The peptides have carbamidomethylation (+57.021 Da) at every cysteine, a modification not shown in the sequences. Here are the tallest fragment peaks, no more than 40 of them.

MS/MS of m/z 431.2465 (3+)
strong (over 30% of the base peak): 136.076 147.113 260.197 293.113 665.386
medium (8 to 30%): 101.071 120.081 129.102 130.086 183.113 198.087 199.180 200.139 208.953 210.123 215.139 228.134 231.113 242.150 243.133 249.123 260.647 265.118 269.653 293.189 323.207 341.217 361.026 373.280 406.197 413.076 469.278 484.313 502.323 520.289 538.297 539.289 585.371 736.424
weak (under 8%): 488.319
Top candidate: QVIQSAYEIIK (confidence 99%)
PTMs: none; Precursor error: -0.5 ppm; Bond coverage: 9 of 10; From protein: L-lactate dehydrogenase C chain (LDHC, P07864); Residues: 233-243; Protein's organism: Homo sapiens
Fragment assignments:
* 136.076 = immonium Y
* 293.113 = internal-YE
* 665.386 = y5
* 147.113 = y1
* 260.197 = y2
* 129.102 = y1-H2O
* 502.323 = y4
* 406.197 = internal-YEI
* 373.280 = y3
* 228.134 = b2
* 130.086 = y1-NH3
* 341.217 = b3
* 538.297 = b5-H2O
* 101.071 = a1
* 200.139 = a2
* 210.123 = b2-H2O
* 323.207 = b3-H2O
* 265.118 = internal-YE-CO
* 242.150 = internal-IQ
* 484.313 = y4-H2O
* 215.139 = internal-EI-CO
* 243.133 = internal-EI
* 736.424 = y6
* 469.278 = b4

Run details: Taxonomy: Homo sapiens. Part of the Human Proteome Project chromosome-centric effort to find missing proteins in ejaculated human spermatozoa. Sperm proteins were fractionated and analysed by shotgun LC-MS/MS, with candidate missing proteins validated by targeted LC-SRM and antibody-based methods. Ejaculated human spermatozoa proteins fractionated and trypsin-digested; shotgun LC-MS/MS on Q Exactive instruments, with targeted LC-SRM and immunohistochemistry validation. Experimental condition: material: ejaculated spermatozoa. Proteins were digested with trypsin. Precursor fragmentation: HCD.